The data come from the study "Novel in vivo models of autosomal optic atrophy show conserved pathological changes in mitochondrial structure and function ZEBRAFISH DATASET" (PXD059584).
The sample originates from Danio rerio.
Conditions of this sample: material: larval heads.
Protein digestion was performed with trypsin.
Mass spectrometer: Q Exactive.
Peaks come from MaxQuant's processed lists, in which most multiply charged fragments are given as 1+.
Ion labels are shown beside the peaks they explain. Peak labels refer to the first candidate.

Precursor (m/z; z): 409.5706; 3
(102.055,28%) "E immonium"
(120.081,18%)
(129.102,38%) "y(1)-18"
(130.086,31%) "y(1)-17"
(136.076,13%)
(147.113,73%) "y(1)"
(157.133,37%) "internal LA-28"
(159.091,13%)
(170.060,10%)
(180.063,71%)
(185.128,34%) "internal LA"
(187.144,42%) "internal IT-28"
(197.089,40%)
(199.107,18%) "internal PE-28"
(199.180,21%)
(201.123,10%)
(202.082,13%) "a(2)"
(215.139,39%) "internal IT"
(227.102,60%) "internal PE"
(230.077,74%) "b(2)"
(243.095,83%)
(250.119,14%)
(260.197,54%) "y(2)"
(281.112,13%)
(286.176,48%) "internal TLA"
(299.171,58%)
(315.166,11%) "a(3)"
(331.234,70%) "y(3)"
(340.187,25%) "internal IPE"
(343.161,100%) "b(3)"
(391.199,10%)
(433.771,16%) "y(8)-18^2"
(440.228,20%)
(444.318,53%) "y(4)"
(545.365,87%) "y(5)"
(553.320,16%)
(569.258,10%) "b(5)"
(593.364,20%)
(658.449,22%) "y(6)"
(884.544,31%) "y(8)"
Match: NDIPEITLALK (99%)
Modified residues: none | Molecular formula: C55H95N13O18 | Intensity explained: 70% | Observed mass: 1225.690 Da | Stretches of unproven order: N1-D2, P4-E5